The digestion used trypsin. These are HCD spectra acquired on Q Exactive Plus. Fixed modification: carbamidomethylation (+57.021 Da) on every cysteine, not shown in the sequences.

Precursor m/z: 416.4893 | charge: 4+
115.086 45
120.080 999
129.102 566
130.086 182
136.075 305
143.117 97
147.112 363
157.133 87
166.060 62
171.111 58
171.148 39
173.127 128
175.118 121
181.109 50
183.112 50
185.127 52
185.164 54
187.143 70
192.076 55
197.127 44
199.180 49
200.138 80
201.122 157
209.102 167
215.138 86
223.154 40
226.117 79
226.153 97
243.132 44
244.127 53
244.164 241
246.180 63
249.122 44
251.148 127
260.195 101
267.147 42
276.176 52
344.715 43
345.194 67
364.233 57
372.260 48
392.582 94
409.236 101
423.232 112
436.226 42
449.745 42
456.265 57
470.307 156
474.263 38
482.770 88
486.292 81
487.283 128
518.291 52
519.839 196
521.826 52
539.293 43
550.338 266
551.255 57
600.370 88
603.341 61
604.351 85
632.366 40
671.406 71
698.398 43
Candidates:
  RNGKIEFFALDKPK (almost certain, 99%)
Monoisotopic mass: 1661.9253 Da; Share of listed intensity explained: 44%; Bond coverage: 9 of 13; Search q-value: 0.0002; Order not shown by the fragments: R1-K4, I5-E6
What each peak is: 120.080 (immonium F) | 129.102 (y1-H2O) | 130.086 (y1-NH3) | 147.112 (y1) | 226.153 (y2-H2O) | 244.164 (y2) | 276.176 (b5-H2O 2+) | 372.260 (y3) | 423.232 (b7 2+) | 456.265 (b4) | 474.263 (y8-H2O 2+) | 487.283 (y4) | 518.291 (internal-KIEF) | 600.370 (y5) | 671.406 (y6) | 698.398 (b6)